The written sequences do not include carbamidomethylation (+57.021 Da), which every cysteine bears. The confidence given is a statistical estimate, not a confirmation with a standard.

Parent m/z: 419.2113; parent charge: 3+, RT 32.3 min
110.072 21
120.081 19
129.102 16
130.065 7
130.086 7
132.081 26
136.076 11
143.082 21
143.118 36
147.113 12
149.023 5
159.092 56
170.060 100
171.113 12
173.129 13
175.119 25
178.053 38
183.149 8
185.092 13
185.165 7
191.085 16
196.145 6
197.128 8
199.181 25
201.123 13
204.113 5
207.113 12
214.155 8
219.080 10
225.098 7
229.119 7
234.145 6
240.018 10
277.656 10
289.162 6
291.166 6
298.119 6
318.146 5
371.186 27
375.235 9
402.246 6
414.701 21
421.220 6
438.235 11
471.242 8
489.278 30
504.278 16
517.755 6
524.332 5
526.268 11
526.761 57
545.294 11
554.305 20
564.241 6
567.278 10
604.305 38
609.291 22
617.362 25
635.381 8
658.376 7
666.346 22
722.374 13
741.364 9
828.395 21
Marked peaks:
- 110.072: imm(H)
- 159.092: imm(W)
- 175.119: y1
- 289.162: y2
- 298.119: b2-17
- 371.186: y6^2+
- 402.246: y3
- 414.701: y7^2+
- 471.242: y8^2+
- 489.278: y4
- 526.268: y9-18^2+
- 526.761: y9-17^2+
- 604.305: y5
- 741.364: y6
- 828.395: y7
Sequences that fit: {"WQISHDSLNR": "99%"}
Modifications: none
Theoretical neutral mass: 1254.6105 Da
Precursor error: +1.2 ppm
Source protein: Tumor necrosis factor alpha-induced protein 2 (Tnfaip2, Q61333)
Taxon: Mus musculus

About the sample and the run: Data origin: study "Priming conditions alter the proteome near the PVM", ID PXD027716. Species sampled: Mus musculus. The sample: strain: T. gondii ME49 expressing GFP and luciferase; material: bone marrow-derived dendritic cells; treatment: Toxoplasma gondii infection; time: 2 h post-infection. Enzyme: trypsin. The spectra come from Q Exactive HF, and fragmentation was by HCD.